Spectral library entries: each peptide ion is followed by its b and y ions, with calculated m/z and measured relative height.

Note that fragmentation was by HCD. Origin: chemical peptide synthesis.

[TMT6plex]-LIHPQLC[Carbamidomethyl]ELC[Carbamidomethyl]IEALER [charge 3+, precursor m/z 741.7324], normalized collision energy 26
175.119:90 (y1), 297.202:40 (b3 2+), 304.162:30 (y2), 343.254:30 (b1), 345.729:20 (b4 2+), 409.758:450 (b5 2+), 417.246:30 (y3), 445.724:20 (y7 2+),
456.338:120 (b2), 466.300:330 (b6 2+), 488.283:100 (y4), 546.315:200 (b7 2+), 593.397:859 (b3), 610.837:300 (b8 2+), 617.325:120 (y5), 646.802:20 (y10 2+),
667.379:230 (b9 2+), 730.409:160 (y6), 747.394:100 (b10 2+), 803.936:50 (b11 2+), 815.900:999 (y13 2+), 818.509:40 (b5), 868.457:100 (b12 2+), 890.440:220 (y7),
903.976:70 (b13 2+), 931.593:30 (b6), 960.518:20 (b14 2+), 1003.524:160 (y8), 1025.039:30 (b15 2+), 1132.567:130 (y9), 1292.597:250 (y10), 1405.681:210 (y11),
1630.793:20 (y13)

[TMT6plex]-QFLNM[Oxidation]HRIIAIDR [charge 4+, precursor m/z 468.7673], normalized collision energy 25
120.081:242 (imm. F), 175.119:182 (y1), 290.146:61 (y2), 331.870:61 (y8 3+), 358.229:424 (b1), 380.882:61 (y9 3+), 391.545:121 (b7 3+), 403.230:121 (y3),
418.896:91 (y10 3+), 428.772:151 (y7 2+), 429.239:91 (b8 3+), 456.591:30 (y11 3+), 466.934:151 (b9 3+), 474.267:424 (y4), 490.613:61 (b10 3+), 497.301:424 (y8 2+),
505.297:999 (b2), 566.650:61 (b12 3+), 570.819:272 (y9 2+), 586.813:121 (b7 2+), 587.351:182 (y5), 618.381:182 (b3), 627.840:848 (y10 2+), 643.355:91 (b8 2+),
684.382:61 (y11 2+), 699.898:30 (b9 2+), 700.435:61 (y6), 732.424:151 (b4), 735.416:61 (b10 2+)

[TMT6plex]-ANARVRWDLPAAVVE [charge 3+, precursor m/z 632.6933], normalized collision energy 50
148.060:508 (y1), 247.129:218 (y2), 301.207:163 (b1), 321.698:109 (b4 2+), 415.250:163 (b2), 449.283:163 (b6 2+), 486.287:127 (b3), 542.322:200 (b7 2+),
599.836:999 (b8 2+), 627.846:18 (y11 2+), 642.388:73 (b4), 656.378:91 (b9 2+), 698.408:36 (y7), 704.904:182 (b10 2+), 705.896:36 (y12 2+), 740.423:91 (b11 2+),
775.941:18 (b12 2+)

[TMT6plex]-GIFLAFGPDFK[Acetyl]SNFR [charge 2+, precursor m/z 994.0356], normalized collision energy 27
175.119:250 (y1), 287.192:270 (b1), 322.187:90 (y2), 400.276:999 (b2), 436.230:80 (y3), 523.262:160 (y4), 547.344:759 (b3), 660.428:989 (b4),
693.368:60 (y5), 731.465:959 (b5), 732.908:20 (b11 2+), 840.436:949 (y6), 878.534:599 (b6), 906.980:40 (b14 2+), 935.555:310 (b7), 955.463:10 (y7),
1052.516:210 (y8), 1109.537:470 (y9), 1147.635:400 (b9), 1256.606:250 (y10), 1294.703:30 (b10), 1327.643:230 (y11), 1440.727:80 (y12), 1464.809:20 (b11),
1587.795:50 (y13)

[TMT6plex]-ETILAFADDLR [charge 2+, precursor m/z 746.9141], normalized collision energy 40
175.119:230 (y1), 288.203:999 (y2), 359.213:160 (b1), 403.230:150 (y3), 460.260:190 (b2), 518.257:10 (y4), 573.345:180 (b3), 589.294:10 (y5),
686.429:160 (b4), 736.362:20 (y6), 757.466:150 (b5), 807.400:30 (y7), 904.534:30 (b6), 920.484:20 (y8), 1033.568:10 (y9), 1090.598:20 (b8),
1134.615:30 (y10), 1205.625:30 (b9)

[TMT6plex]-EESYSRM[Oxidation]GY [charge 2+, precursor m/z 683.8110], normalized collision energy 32
182.081:300 (y1), 239.103:300 (y2), 359.213:500 (b1), 386.138:100 (y3), 488.255:500 (b2), 491.246:999 (b6 2+), 564.763:100 (b7 2+), 575.287:500 (b3),
593.274:100 (b8 2+), 738.351:799 (b4), 825.383:500 (b5), 879.367:200 (y7), 981.484:100 (b6), 1008.409:200 (y8)

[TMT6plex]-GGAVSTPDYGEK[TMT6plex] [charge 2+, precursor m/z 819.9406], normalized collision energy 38
287.192:180 (b1), 344.213:240 (b2), 376.276:759 (y1), 415.250:999 (b3), 469.245:20 (y6 2+), 505.318:160 (y2), 514.319:759 (b4), 562.340:390 (y3),
601.351:639 (b5), 702.398:549 (b6), 725.403:989 (y4), 840.430:80 (y5), 914.478:539 (b8), 937.483:779 (y6), 1038.531:120 (y7), 1077.541:60 (b9),
1125.562:200 (y8), 1134.563:40 (b10), 1224.631:60 (y9), 1263.605:50 (b11), 1295.668:20 (y10), 1352.690:20 (y11)

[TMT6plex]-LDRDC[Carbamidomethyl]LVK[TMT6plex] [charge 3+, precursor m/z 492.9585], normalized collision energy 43
307.695:110 (b3 2+), 343.254:240 (b1), 365.208:240 (b4 2+), 376.276:999 (y1), 445.224:140 (b5 2+), 458.281:490 (b2), 475.344:589 (y2), 501.766:50 (b6 2+),
510.297:70 (y6 2+), 567.811:30 (y7 2+), 588.428:140 (y3), 614.382:40 (b3), 729.409:130 (b4), 748.459:60 (y4)

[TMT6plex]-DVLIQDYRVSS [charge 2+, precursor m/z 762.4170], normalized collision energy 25
345.197:100 (b1), 444.266:70 (b2), 448.251:20 (y4), 557.350:70 (b3), 611.315:999 (y5), 616.845:100 (b8 2+), 666.380:50 (b9 2+), 670.434:80 (b4),
709.896:90 (b10 2+), 726.342:10 (y6), 798.492:30 (b5), 854.400:20 (y7), 913.519:519 (b6), 967.484:20 (y8), 1080.568:20 (y9), 1179.637:20 (y10)

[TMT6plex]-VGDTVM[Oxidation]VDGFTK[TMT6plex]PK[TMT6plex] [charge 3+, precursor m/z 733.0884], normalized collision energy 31
329.239:129 (b1), 376.276:64 (y1), 415.797:64 (y3 2+), 466.321:97 (y4 2+), 473.328:419 (y2), 501.287:354 (b3), 539.855:32 (y5 2+), 568.366:999 (y6 2+),
602.335:64 (b4), 625.879:32 (y7 2+), 675.413:64 (y8 2+), 701.403:193 (b5), 830.586:32 (y3), 848.439:32 (b6), 848.989:129 (y11 2+), 862.968:161 (b12 2+),
931.634:97 (y4), 935.013:64 (y13 2+), 1062.534:193 (b8), 1135.724:32 (y6), 1250.751:32 (y7)

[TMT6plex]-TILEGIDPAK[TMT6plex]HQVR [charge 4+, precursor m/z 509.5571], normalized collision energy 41
175.119:110 (y1), 270.156:30 (y4 2+), 274.187:30 (y2), 323.205:10 (y6 3+), 331.218:260 (b1), 355.556:120 (y7 3+), 402.246:60 (y3), 444.302:529 (b2),
448.785:80 (y5 2+), 484.304:110 (y6 2+), 532.830:999 (y7 2+), 539.305:80 (y4), 557.386:330 (b3), 590.343:130 (y8 2+), 646.885:10 (y9 2+), 675.396:70 (y10 2+),
686.429:150 (b4), 739.917:30 (y11 2+), 743.450:290 (b5), 971.561:30 (b7), 1064.653:10 (y7)

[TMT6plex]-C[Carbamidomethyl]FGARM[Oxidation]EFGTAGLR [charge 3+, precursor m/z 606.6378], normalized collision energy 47
175.119:999 (y1), 288.203:60 (y2), 345.224:110 (y3), 361.203:10 (y7 2+), 390.201:659 (b1), 411.218:140 (b5 2+), 416.262:300 (y4), 537.269:220 (b2),
549.257:10 (b7 2+), 574.331:270 (y6), 577.293:30 (y10 2+), 594.291:450 (b3), 612.811:10 (y11 2+), 665.328:250 (b4), 721.399:200 (y7), 822.397:20 (b13 2+),
850.442:100 (y8)

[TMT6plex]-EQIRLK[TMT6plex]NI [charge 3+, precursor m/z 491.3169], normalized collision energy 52
132.102:30 (y1), 246.145:20 (y2), 359.213:799 (b1), 378.732:90 (b4 2+), 435.274:10 (b5 2+), 487.271:999 (b2), 600.355:180 (b3), 603.403:120 (y3),
716.487:50 (y4), 869.541:50 (b5)